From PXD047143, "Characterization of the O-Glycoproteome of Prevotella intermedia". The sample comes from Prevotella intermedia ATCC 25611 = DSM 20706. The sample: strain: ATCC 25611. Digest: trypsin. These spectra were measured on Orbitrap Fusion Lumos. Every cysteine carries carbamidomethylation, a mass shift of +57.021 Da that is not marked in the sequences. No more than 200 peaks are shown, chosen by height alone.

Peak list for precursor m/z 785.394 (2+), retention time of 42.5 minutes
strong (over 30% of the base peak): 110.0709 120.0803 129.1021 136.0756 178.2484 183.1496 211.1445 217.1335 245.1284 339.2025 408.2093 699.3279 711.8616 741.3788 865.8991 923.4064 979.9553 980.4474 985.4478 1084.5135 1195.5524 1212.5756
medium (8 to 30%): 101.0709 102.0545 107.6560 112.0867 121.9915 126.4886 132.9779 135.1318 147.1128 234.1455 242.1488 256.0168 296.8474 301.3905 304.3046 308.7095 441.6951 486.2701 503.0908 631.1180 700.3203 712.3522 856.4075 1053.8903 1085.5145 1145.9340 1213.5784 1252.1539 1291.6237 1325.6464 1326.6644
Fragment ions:
y1+ +K 147.1128
y2+ +S 234.1455
y4+ +SS 408.2093
y7+ +SFV 741.3788
y8+ +D 856.4075
y9+ +E 985.4478
y10+ +V 1084.5135
y11+ +Q 1212.5756
y12+ +L 1325.6464
y13++ +P 711.8616
b2+ +FP 245.1284
b4+ +LQ 486.2701
y1-H2O+ 129.1021
y11-NH3+ 1195.5524
a2+ 217.1335
int(PL-CO) 183.1496
int(PL) 211.1445
int(LQ) 242.1488
int(PLQ) 339.2025
Q immonium 101.0709
E immonium 102.0545
F immonium 120.0803
y10+ isotope 1085.5145
y11+ isotope 1213.5784
Suggested sequence: FPLQVEDSFVSSSK - confident
Molecular formula: C71H108N16O24; Explained intensity: 54%; Bond coverage: 10 of 13; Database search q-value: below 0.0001; Neutral mass: 1568.773 Da; Residues whose order the peaks leave open: S8-V10